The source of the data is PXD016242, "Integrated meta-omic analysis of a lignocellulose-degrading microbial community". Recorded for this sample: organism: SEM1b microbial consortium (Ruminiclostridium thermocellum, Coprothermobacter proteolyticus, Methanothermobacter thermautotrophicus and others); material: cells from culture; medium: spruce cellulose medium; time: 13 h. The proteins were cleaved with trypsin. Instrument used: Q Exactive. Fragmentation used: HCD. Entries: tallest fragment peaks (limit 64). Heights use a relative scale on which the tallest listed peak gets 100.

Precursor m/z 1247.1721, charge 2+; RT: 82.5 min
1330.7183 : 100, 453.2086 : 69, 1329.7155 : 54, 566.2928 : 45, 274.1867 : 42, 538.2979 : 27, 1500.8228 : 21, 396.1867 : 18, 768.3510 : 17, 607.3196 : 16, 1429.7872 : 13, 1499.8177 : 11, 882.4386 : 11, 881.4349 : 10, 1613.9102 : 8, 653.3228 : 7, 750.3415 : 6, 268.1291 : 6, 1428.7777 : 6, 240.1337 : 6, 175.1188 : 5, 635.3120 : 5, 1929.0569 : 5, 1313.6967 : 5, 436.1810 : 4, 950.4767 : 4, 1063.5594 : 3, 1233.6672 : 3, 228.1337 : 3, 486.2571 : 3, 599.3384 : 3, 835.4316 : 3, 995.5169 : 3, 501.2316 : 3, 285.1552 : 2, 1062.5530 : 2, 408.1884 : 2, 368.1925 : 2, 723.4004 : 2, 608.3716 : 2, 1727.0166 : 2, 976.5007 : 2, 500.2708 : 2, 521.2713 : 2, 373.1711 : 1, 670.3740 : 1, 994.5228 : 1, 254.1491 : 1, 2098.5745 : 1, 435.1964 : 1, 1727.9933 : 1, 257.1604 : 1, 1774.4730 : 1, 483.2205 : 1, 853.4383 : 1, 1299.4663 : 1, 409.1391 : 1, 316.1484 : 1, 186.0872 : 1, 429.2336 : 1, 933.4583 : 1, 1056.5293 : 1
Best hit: [-17.0265]-QGVQGISDLIAVPGLINLDFADVR
Confidence in the match: very strong
PTMs: cyclisation to pyroglutamate on the N-terminus; Error: +0.9 ppm; Matched intensity: 67%; Backbone bonds with an ion: 15 of 23; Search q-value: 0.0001; From protein: Cell division protein FtsZ (ftsZ, F4LT24); Protein positions: 192-215; Order not fixed by the main ion series: Q1-V3, P13-L15, I16-N17, L18-D19, F20-D22
Identified fragments:
1330.7183 : 100 (?), 453.2086 : 69 (b5), 1329.7155 : 54 (y12), 566.2928 : 45 (b6), 274.1867 : 42 (y2), 538.2979 : 27 (a6), 1500.8228 : 21 (?), 396.1867 : 18 (b4), 768.3510 : 17 (b8), 607.3196 : 16 (y5), 1429.7872 : 13 (?), 1499.8177 : 11 (y14), 882.4386 : 11 (b9 M+1), 881.4349 : 10 (b9), 1613.9102 : 8 (?), 653.3228 : 7 (b7), 750.3415 : 6 (b8-H2O), 268.1291 : 6 (b3), 1428.7777 : 6 (y13), 240.1337 : 6 (a3), 175.1188 : 5 (y1), 635.3120 : 5 (b7-H2O), 1929.0569 : 5 (?), 1313.6967 : 5 (?), 436.1810 : 4 (b5-NH3), 950.4767 : 4 (?), 1063.5594 : 3 (?), 1233.6672 : 3 (?), 228.1337 : 3 (VQ internal), 486.2571 : 3 (?), 599.3384 : 3 (?), 835.4316 : 3 (y7), 995.5169 : 3 (?), 501.2316 : 3 (?), 285.1552 : 2 (GVQ internal), 1062.5530 : 2 (y9), 408.1884 : 2 (?), 368.1925 : 2 (a4), 723.4004 : 2 (?), 608.3716 : 2 (PGLINL internal), 1727.0166 : 2 (?), 976.5007 : 2 (b10-H2O), 500.2708 : 2 (?), 521.2713 : 2 (?), 373.1711 : 1 (GISD internal), 670.3740 : 1 (?), 994.5228 : 1 (b10), 254.1491 : 1 (VPG internal), 2098.5745 : 1 (?), 435.1964 : 1 (b5-H2O), 1727.9933 : 1 (?), 257.1604 : 1 (y2-NH3), 1774.4730 : 1 (?), 483.2205 : 1 (?), 853.4383 : 1 (a9), 1299.4663 : 1 (?), 409.1391 : 1 (?), 316.1484 : 1 (ISD internal), 186.0872 : 1 (QG internal), 429.2336 : 1 (ISDL internal), 933.4583 : 1 (?), 1056.5293 : 1 (?)